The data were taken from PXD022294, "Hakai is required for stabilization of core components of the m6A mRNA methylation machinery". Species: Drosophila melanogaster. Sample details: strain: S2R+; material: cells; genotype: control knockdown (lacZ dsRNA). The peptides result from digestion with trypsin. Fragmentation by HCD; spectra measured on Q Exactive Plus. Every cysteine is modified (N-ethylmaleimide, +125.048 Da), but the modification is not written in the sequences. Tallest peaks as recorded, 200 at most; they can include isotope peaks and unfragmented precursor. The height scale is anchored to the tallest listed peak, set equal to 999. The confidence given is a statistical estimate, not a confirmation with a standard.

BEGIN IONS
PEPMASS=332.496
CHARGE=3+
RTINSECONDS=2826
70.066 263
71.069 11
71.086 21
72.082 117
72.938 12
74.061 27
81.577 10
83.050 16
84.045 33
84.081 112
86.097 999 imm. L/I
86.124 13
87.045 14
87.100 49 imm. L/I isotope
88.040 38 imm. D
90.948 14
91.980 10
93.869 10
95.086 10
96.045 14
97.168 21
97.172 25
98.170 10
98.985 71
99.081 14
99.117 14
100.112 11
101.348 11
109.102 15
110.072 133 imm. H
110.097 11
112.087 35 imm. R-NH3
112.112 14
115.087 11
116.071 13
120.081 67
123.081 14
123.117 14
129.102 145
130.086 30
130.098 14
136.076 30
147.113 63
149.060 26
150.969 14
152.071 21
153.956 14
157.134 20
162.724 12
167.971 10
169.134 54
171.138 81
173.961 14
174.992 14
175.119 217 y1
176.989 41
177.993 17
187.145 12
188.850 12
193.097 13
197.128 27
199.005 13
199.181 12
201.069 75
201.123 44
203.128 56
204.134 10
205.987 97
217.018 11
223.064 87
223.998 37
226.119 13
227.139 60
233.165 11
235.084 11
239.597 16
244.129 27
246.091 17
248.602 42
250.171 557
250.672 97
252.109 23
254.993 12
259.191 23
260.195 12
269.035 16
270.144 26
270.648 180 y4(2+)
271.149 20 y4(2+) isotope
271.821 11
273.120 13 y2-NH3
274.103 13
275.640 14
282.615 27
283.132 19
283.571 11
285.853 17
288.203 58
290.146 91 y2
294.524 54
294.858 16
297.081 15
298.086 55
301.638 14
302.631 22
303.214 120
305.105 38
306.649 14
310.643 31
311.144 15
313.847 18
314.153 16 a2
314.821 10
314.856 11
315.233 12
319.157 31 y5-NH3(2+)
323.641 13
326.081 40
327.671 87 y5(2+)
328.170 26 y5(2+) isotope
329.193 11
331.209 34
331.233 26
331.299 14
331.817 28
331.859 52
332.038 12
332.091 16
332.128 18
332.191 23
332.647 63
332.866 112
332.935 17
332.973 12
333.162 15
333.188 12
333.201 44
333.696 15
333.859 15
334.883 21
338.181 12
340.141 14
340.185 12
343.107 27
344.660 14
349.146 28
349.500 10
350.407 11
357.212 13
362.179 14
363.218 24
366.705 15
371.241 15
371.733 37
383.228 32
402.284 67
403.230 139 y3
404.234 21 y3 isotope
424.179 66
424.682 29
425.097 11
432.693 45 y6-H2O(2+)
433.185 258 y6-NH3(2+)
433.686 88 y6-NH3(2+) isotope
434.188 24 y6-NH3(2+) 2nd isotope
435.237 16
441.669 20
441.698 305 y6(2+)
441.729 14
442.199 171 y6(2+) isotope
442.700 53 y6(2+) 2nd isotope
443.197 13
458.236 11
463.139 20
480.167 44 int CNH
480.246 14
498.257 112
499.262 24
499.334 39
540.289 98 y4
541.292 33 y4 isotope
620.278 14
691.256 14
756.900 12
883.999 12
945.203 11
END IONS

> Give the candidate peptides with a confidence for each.
LCNHIDR - 0.99

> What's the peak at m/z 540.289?
Peak m/z 540.289 -> y4: the last 4 residues (HIDR), charge 1+.

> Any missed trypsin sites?
No missed sites.

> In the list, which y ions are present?
y1, y2, y3, y4, y5 and y6.